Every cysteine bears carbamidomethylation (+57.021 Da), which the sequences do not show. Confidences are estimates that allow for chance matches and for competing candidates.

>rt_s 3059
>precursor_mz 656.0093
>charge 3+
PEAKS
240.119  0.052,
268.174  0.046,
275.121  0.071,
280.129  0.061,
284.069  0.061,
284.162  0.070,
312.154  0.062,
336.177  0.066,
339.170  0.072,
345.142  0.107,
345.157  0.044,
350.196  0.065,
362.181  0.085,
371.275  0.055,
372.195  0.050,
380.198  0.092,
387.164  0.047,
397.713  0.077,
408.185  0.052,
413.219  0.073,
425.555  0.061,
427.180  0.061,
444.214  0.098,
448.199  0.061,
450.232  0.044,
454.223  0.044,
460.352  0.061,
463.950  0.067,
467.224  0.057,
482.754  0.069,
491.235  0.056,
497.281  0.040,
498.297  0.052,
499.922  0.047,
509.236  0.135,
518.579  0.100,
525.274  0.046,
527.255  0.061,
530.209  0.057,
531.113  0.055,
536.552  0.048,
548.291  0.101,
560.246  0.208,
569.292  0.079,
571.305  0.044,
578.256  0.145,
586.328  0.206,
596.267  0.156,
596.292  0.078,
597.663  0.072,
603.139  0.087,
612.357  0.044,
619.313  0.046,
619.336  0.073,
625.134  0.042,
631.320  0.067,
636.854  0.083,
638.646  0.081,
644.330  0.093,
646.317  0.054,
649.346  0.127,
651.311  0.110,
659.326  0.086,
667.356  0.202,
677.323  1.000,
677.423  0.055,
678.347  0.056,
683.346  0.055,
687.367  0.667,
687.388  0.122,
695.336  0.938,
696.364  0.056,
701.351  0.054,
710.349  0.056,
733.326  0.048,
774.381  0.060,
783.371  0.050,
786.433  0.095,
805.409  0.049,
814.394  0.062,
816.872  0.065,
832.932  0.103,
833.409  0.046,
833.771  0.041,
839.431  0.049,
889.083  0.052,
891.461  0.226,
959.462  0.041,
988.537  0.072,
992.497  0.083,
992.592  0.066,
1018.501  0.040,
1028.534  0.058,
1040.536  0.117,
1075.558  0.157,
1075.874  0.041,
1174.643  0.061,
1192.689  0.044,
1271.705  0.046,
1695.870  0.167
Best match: EHLESVPVSTTVTQDVPK
Estimated probability: 0.99
Alternative assignments: none
PTMs: none
Formula: C85H140N22O31
Theoretical neutral mass: 1965.0055 Da
Intensity explained: 49%
Bond coverage: 10 of 17
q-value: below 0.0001
From protein: Fibronectin (FN1, A0A673Z724)
Location: 1259-1276
Precursor neutral mass: 1965.006 Da
Matched peaks:
mz,ion
586.328,y5
687.367,y6
786.433,y7
988.537,y9
1075.558,y10
1174.643,y11
1271.705,y12
380.198,b3
509.236,b4
596.267,b5
695.336,b6
891.461,b8
569.292,y5-NH3
362.181,b3-H2O
491.235,b4-H2O
578.256,b5-H2O
677.323,b6-H2O
339.170,b6-H2O++
774.381,b7-H2O
631.320,b12-H2O++
284.162,internal SVP
312.154,internal DVP
345.142,internal TQD
444.214,internal VTQD
467.224,internal HLES

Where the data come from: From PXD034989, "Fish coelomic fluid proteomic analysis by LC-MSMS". Protease for the digest: trypsin. Instrument for these spectra: timsTOF Pro.